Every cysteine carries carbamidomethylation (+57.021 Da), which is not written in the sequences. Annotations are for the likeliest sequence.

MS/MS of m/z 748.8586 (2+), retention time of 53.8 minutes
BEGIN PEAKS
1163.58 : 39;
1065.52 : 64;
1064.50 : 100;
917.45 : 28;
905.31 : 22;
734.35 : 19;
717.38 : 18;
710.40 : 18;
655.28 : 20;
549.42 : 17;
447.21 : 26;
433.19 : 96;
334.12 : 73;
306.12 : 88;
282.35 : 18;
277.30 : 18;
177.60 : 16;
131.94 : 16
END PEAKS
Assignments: 447.21 y4 | 917.45 y8 | 1064.50 y9 +F | 1163.58 y10 +V | 334.12 b2 +M[+15.9949]W | 433.19 b3 +V | 306.12 a2
Candidate: M[+15.9949]WVFEEIVNGEK
Confidence: probable
Modified residues: oxidation on M1; Chemical formula: C68H101N15O21S; Backbone bonds with an ion: 4 of 11; Order not fixed by the main ion series: M1-W2, E5-V8, N9-K12

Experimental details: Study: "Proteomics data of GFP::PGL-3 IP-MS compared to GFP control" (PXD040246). The material is from Caenorhabditis elegans. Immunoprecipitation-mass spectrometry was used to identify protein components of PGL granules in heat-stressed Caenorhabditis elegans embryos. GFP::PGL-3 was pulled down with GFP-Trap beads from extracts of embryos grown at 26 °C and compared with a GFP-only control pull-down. Recorded for this sample: material: embryos; treatment: heat stress (26 °C); extract: GFP-Trap immunoprecipitation. The digesting enzyme was trypsin. MS/MS on Orbitrap Exploris 480, fragmentation by HCD.